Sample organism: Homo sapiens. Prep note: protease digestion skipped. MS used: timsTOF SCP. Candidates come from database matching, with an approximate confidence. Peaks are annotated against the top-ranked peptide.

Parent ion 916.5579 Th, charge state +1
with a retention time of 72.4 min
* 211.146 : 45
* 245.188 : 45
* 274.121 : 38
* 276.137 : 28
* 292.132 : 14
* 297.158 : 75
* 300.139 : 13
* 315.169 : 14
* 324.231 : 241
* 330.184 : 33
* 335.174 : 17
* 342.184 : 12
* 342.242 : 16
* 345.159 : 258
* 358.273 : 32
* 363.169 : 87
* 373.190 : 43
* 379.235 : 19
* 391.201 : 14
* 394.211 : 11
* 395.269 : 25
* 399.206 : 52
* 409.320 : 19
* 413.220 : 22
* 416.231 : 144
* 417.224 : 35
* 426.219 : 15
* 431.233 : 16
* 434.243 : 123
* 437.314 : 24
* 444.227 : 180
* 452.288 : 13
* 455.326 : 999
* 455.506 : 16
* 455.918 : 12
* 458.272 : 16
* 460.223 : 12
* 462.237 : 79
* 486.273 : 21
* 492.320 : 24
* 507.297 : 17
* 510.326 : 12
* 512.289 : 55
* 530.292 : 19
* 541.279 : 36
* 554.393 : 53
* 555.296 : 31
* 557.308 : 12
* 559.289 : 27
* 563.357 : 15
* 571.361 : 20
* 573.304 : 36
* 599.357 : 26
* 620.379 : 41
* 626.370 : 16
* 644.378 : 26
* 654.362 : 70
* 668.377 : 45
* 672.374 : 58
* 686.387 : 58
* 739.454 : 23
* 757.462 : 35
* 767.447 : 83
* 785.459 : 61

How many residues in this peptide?
A total of 9 residues.

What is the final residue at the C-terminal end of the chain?
Leucine or isoleucine, L/I.

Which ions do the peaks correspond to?
245.19 y2 +LI, 358.27 y3 +L, 455.33 y4 +P, 554.39 y5 +V, 276.14 b3 +AGF, 363.17 b4 +S, 462.24 b5 +V, 559.29 b6 +P, 672.37 b7 +L, 785.46 b8 +L, 437.31 y4-H2O, 345.16 b4-H2O, 444.23 b5-H2O, 541.28 b6-H2O, 654.36 b7-H2O, 767.45 b8-H2O, 335.17 a4, 434.24 a5, 644.38 a7, 757.46 a8, 211.15 int. PL, 274.12 int. GFS-H2O, 292.13 int. GFS, 324.23 int. PLL, 391.20 int. GFSV, 431.23 int. FSVP

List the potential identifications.
AGFSVPLLI [confident, 98%]